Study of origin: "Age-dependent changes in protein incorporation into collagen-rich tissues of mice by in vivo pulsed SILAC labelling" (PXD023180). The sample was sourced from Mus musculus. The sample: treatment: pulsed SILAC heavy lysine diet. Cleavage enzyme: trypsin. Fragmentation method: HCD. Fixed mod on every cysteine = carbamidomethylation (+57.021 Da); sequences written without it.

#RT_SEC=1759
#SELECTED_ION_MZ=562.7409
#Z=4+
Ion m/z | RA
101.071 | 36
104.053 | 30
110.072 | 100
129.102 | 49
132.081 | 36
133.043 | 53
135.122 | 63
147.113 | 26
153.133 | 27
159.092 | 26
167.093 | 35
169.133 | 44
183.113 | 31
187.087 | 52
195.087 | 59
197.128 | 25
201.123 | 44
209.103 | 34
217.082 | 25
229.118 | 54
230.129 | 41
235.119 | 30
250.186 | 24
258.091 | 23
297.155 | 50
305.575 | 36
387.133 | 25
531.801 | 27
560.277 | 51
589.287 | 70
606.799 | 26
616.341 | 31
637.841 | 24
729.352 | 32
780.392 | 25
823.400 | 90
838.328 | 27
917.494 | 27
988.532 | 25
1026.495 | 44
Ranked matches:
  AWGHPCEMCPAQPHPCR[Deamidated]R, uncertain
Fragment assignments:
  110.072 imm. H
  823.400 y6
  589.287 y4
  133.043 imm. C(cam)
  560.277 y9^2
  297.155 internal-PAQ
  230.129 a2
  101.071 imm. Q
  104.053 imm. M
  838.328 b7
  159.092 imm. W
  387.133 internal-PCE